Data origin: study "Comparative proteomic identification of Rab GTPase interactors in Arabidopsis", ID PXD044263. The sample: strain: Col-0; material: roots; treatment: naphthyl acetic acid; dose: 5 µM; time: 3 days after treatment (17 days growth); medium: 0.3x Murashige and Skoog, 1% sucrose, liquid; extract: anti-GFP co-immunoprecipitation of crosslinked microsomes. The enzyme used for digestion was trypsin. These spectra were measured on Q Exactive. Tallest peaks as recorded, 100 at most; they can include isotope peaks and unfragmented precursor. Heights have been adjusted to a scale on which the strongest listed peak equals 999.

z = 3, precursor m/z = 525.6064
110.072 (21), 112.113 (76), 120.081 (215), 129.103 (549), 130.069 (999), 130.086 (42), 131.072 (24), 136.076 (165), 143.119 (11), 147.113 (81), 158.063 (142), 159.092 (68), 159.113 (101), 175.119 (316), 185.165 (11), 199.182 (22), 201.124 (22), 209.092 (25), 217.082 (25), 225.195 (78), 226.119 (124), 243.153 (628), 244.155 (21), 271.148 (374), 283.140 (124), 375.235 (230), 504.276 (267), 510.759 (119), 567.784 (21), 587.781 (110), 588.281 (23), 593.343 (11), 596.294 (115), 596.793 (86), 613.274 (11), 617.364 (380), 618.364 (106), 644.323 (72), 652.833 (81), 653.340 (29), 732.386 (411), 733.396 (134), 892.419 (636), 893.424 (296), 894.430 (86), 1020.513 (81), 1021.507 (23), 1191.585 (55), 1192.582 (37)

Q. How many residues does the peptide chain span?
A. 13 residues in total.

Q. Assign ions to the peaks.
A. a1 at 130.07, a1 isotope at 131.07, b1 at 158.06, y1 at 175.12, internal-SI at 201.12, internal-ES at 217.08, a2 at 243.15, a2 isotope at 244.16, b2 at 271.15, y3 at 375.24, y4 at 504.28, y8^2+ at 510.76, y9^2+ at 567.78, y10-17^2+ at 587.78, y10-17^2+ isotope at 588.28, y10^2+ at 596.29, y10^2+ isotope at 596.79, y5 at 617.36, y5 isotope at 618.36, y11-17^2+ at 644.32, y11^2+ at 652.83, y11^2+ isotope at 653.34, y6 at 732.39, y6 isotope at 733.40, y7 at 892.42, y7 isotope at 893.42, y7 2nd isotope at 894.43, y8 at 1020.51, y8 isotope at 1021.51, y10 at 1191.59, y10 isotope at 1192.58

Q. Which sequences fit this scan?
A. (+26.02)-MLIGNKC(+57.02)DLESIR
Probability: 0.90

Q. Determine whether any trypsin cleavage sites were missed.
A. Missed cleavages: 1; C-terminal to K6.

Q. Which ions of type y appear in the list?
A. y1, y3, y4, y5, y6, y7, y8, y9, y10 and y11.